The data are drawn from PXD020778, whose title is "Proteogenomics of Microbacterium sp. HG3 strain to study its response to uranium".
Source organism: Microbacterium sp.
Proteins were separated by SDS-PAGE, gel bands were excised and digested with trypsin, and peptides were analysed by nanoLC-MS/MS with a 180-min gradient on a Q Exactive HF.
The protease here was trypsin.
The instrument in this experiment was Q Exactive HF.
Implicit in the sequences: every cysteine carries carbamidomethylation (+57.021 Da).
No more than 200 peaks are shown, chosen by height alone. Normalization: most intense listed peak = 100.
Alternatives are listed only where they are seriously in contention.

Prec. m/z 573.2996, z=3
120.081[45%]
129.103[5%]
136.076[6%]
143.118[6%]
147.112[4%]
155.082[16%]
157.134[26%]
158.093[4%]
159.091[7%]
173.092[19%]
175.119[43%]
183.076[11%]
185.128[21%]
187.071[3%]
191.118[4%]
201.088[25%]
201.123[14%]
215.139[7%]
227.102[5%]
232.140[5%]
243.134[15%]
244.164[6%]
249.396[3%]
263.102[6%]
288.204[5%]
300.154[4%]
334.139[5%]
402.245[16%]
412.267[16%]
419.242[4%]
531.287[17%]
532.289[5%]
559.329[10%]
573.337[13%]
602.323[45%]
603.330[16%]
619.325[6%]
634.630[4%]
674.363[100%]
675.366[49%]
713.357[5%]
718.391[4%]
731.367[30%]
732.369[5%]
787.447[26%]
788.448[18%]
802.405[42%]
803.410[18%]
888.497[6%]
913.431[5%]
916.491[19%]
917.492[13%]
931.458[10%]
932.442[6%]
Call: RLAAFDLEAEAENLR (99%)
Formula: C74H120N22O25
Theoretical neutral mass: 1716.8795 Da
Precursor mass error: -1.5 ppm
Neutral mass: 1716.877 Da
Order taken from the database: R1-A4
Peak assignments:
120.08  F immonium
157.13  internal LA-CO
158.09  y1-NH3
173.09  internal EA-CO
175.12  y1
183.08  internal EA-H2O
185.13  internal LA
201.09  internal EA
215.14  internal LE-CO
243.13  internal LE
263.10  internal FD
288.20  y2
334.14  internal AFD
402.25  y3
412.27  b4
531.29  y4
532.29  y4 iso1
559.33  b5
602.32  y5
603.33  y5 iso1
674.36  b6
675.37  b6 iso1
713.36  y6-H2O
731.37  y6
732.37  y6 iso1
787.45  b7
788.45  b7 iso1
802.41  y7
803.41  y7 iso1
888.50  a8
913.43  y8-H2O
916.49  b8
917.49  b8 iso1
931.46  y8